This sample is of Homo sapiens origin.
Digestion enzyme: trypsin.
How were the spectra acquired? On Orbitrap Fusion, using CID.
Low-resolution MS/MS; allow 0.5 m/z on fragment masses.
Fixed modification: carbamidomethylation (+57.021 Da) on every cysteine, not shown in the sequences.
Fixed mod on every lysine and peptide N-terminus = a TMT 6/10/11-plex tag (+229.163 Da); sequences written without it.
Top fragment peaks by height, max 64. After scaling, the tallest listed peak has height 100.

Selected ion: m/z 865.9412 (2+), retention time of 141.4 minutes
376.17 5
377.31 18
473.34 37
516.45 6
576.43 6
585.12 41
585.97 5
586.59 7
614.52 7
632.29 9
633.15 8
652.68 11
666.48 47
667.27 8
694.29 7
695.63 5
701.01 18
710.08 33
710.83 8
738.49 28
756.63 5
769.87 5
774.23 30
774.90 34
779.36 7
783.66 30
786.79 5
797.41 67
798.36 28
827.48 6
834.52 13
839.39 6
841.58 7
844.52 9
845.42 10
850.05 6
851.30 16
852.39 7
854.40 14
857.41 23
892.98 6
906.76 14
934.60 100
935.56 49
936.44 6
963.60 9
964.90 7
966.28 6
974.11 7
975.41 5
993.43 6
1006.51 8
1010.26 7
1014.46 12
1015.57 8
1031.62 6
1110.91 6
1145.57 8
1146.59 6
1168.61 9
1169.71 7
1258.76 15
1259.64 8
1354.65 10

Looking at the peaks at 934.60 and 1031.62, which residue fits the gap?
The step is 97.02; proline (P) has residue mass 97.05 and matches it.

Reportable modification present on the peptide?
No modifications to list.

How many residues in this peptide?
12 residues long.

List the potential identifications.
{"FPTYPVPHYSFF": "98%"}

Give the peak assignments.
797.41: y6+ | 1354.65: y11+ | 377.31: b1+ | 738.49: b4+ | 934.60: b6+ | 1031.62: b7+ | 1168.61: b8+ | 585.12: b8++ | 666.48: b9++ | 710.08: b10++ | 783.66: b11++ | 779.36: y6-H2O+ | 798.36: y6+ isotope | 935.56: b6+ isotope | 1169.71: b8+ isotope